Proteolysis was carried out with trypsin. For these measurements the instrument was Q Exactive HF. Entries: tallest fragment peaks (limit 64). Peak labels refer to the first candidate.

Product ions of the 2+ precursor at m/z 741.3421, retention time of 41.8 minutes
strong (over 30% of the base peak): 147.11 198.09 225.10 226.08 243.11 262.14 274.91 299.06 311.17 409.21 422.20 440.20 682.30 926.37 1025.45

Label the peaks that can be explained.
y1 +K 147.11 | y2 +D 262.14 | y3 +F 409.21 | y6 +GTD 682.30 | y8 +ED 926.37 | y9 +V 1025.45 | b2 +QN 243.11 | b2-H2O 225.10 | b2-NH3 226.08

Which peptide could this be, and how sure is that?
QNLTVEDGTDFDK
Certainty: firm

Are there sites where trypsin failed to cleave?
No.

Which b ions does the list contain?
b2.

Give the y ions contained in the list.
y1, y2, y3, y6, y8 and y9.